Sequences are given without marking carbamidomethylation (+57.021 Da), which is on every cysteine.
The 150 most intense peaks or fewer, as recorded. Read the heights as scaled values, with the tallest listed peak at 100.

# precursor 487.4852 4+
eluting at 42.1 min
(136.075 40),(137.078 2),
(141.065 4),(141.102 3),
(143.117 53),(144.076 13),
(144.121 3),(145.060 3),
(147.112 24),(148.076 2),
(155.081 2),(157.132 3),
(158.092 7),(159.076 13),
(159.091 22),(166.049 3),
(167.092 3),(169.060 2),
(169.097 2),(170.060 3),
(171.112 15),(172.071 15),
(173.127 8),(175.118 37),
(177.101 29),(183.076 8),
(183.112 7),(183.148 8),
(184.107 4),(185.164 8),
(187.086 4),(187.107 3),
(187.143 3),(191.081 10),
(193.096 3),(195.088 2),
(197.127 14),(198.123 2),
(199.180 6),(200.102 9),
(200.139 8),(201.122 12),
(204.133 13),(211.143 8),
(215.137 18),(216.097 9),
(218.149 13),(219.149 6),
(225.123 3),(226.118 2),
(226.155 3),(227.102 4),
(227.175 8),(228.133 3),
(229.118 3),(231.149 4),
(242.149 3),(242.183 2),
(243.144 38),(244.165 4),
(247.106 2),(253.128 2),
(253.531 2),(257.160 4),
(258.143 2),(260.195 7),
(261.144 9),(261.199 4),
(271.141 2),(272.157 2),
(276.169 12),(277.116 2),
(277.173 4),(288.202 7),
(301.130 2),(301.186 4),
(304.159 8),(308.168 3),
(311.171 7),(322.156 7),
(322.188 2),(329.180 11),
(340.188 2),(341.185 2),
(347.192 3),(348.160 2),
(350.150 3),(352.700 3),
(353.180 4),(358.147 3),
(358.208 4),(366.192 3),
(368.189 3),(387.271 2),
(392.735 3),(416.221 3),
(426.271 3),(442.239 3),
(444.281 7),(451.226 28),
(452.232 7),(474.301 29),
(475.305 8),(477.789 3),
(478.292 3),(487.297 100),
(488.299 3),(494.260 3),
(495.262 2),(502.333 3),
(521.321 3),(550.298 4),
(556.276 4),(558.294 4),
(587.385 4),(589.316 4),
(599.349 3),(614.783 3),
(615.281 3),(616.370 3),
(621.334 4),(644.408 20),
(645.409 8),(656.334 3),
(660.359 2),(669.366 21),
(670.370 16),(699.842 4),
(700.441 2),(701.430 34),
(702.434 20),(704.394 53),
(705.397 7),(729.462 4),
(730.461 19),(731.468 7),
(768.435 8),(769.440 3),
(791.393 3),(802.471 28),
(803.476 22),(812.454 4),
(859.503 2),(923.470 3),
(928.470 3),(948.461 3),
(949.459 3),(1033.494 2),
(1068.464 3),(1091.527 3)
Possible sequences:
1. AQYWLGHYHMALEEAK - 99%
Mods: none
Molecular formula: C90H127N23O24S
Measured neutral mass: 1945.912 Da
Explained peaks: Imm-Y (136.075) | Imm-Y iso1 (137.078) | y1+ (147.112) | Imm-W (159.091) | b2-NH3+ (183.076) | b2+ (200.102) | y2-H2O+ (200.139) | y2-NH3+ (201.122) | y2+ (218.149) | y3-H2O+ (329.180) | y3+ (347.192) | y5+ (589.316) | y6+ (660.359) | y12++ (699.842) | y7+ (791.393)

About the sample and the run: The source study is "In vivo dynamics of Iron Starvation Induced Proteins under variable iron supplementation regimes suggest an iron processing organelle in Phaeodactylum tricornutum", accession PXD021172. The material is from Phaeodactylum tricornutum. The sample: material: cells. Digestion was done with trypsin. Run on Q Exactive Plus.